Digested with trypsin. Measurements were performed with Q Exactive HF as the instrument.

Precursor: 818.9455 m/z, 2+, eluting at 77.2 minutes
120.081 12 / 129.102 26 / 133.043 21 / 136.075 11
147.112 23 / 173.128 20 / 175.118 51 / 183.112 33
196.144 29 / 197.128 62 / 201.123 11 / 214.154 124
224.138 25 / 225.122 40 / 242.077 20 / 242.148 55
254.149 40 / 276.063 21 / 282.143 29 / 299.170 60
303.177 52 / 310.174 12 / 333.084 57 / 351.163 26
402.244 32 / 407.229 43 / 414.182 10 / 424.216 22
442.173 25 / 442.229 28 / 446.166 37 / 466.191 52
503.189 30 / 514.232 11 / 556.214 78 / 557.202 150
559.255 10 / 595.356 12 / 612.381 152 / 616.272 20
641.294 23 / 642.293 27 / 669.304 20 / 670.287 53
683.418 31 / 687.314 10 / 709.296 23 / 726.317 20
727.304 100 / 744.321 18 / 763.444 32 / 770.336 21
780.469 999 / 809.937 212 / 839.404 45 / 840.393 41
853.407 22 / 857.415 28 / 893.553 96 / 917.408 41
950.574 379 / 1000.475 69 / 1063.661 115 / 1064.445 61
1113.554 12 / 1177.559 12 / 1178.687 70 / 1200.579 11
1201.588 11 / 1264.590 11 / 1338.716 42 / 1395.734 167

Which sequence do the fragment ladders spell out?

The precursor ion at m/z 818.9455 carries charge 2+, so its neutral mass is 1635.876 Da.

y ladder, read from the C-terminal end, beginning with water plus a proton (19.018):
y1 175.118: +156.100 = R
y2 303.177: +128.059 = Q
y3 402.244: +99.067 = V
y5 612.381: +210.137 = a gap that fits L/I + P (order open)
y6 683.418: +71.037 = A
y7 780.469: +97.051 = P
y8 893.553: +113.084 = L/I
y9 950.574: +57.021 = G
y10 1063.661: +113.087 = L/I
y11 1178.687: +115.026 = D
y12 1338.716: +160.029 = C(+57.02)
y13 1395.734: +57.018 = G
Taking the last y ion from MH+ leaves 241.15 = a gap that fits L/I + Q (order open)

b series, N-terminal end first, starting from the mass of a proton (1.007):
b2 242.148: +241.141 = a gap that fits L/I + Q (order open)
b3 299.170: +57.022 = G
b? 687.314: +388.144 = residues not identified by this step
b? 857.415: +170.101 = a gap that fits A + V, or G + L/I (order open)

These steps get as far as [gap 241.141]GC[Carbamidomethyl]DLGLPA[gap 210.137]VQR, leaving the gaps open. I and L are not distinguished.

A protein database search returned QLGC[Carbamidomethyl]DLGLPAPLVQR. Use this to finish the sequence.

QL weighs 241.143, for the gap of 241.141.
PL weighs 210.137, for the gap of 210.137.
Whole peptide: calculated 1635.877 Da, measured 1635.876.

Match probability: 0.99
Fragment matches: 133.043: imm C(cam), 175.118: y1+, 214.154: a2+, 224.138: b2-H2O+, 225.122: b2-NH3+, 242.148: b2+, 276.063: int(C[Carbamidomethyl]D), 282.143: b3-NH3+, 299.170: b3+, 303.177: y2+, 333.084: int(GC[Carbamidomethyl]D), 402.244: y3+, 442.173: b4-NH3+, 446.166: int(LGC[Carbamidomethyl]D), 556.214: b5-H2O+, 557.202: b5-NH3+, 595.356: y5-NH3+, 612.381: y5+, 669.304: b6-H2O+, 670.287: b6-NH3+, 683.418: y6+, 687.314: b6+, 726.317: b7-H2O+, 727.304: b7-NH3+, 763.444: y7-NH3+, 780.469: y7+, 809.937: precursor-H2O++, 839.404: b8-H2O+, 840.393: b8-NH3+, 857.415: b8+, 893.553: y8+, 950.574: y9+, 1063.661: y10+, 1178.687: y11+, 1338.716: y12+, 1395.734: y13+